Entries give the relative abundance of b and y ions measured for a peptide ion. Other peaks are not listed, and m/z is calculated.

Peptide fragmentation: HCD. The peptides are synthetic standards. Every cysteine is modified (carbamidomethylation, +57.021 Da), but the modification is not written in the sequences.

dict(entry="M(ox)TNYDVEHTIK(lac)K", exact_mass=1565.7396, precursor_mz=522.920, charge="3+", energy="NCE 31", data=[(147.113,100,"y1"),(249.090,52,"b2"),(347.229,59,"y2"),(349.713,49,"y5^2+"),(414.235,32,"y6^2+"),(460.313,20,"y3"),(463.769,79,"y7^2+"),(521.282,100,"y8^2+"),(561.361,56,"y4"),(602.814,71,"y9^2+"),(641.224,2,"b5"),(659.836,70,"y10^2+"),(698.420,30,"y5"),(710.359,50,"y11^2+"),(827.462,21,"y6"),(869.335,2,"b7"),(926.531,13,"y7"),(1041.557,14,"y8"),(1204.621,7,"y9"),(1318.664,7,"y10")])

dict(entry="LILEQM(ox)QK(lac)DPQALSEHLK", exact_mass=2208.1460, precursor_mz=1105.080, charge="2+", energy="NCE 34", data=[(147.113,7,"y1"),(227.175,40,"b2"),(260.197,6,"y2"),(340.259,10,"b3"),(397.256,23,"y3"),(469.302,5,"b4"),(526.298,8,"y4"),(597.361,3,"b5"),(613.330,26,"y5"),(726.414,9,"y6"),(744.396,3,"b6"),(797.452,14,"y7"),(925.510,4,"y8"),(1022.563,100,"y9"),(1072.571,4,"b8"),(1137.590,21,"y10"),(1337.706,8,"y11"),(1465.765,5,"y12"),(1612.800,3,"y13")])

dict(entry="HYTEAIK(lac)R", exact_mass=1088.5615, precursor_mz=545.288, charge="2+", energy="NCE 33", data=[(175.119,36,"y1"),(301.130,84,"b2"),(789.446,100,"y6"),(952.510,69,"y7")])

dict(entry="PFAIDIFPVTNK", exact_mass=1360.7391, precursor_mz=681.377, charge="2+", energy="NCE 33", data=[(147.113,15,"y1"),(245.128,86,"b2"),(261.156,31,"y2"),(316.166,96,"b3"),(362.203,35,"y3"),(429.250,11,"b4"),(461.272,4,"y4"),(544.277,25,"b5"),(558.325,100,"y5"),(559.316,18,"y10^2+"),(657.361,7,"b6"),(705.393,38,"y6"),(804.429,9,"b7"),(818.477,18,"y7"),(933.504,40,"y8"),(1046.588,25,"y9"),(1117.625,38,"y10"),(1264.694,14,"y11")])

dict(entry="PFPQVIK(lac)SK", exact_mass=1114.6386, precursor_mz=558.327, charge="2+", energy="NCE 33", data=[(147.113,6,"y1"),(234.145,7,"y2"),(245.128,25,"b2"),(434.261,22,"y3"),(436.266,79,"y7^2+"),(509.800,7,"y8^2+"),(547.345,23,"y4"),(569.308,1,"b5"),(646.413,36,"y5"),(774.472,19,"y6"),(871.525,100,"y7"),(1018.593,6,"y8")])

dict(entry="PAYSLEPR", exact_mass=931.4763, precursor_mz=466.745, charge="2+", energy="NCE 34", data=[(169.097,62,"b2"),(175.119,31,"y1"),(272.172,100,"y2"),(332.160,6,"b3"),(401.214,4,"y3"),(419.193,2,"b4"),(514.298,11,"y4"),(601.330,51,"y5"),(764.394,100,"y6"),(835.431,91,"y7")])

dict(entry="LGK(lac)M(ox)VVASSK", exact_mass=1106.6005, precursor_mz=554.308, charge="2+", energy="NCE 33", data=[(147.113,24,"y1"),(171.113,21,"b2"),(234.145,37,"y2"),(321.177,61,"y3"),(358.704,1,"b6^2+"),(369.197,1,"y7^2+"),(371.229,77,"b3"),(392.214,85,"y4"),(469.255,65,"y8^2+"),(491.282,66,"y5"),(497.766,18,"y9^2+"),(518.264,19,"b4"),(590.351,75,"y6"),(617.333,18,"b5"),(716.401,7,"b6"),(737.386,100,"y7"),(787.438,4,"b7"),(937.502,22,"y8"),(961.502,1,"b9"),(994.524,89,"y9")])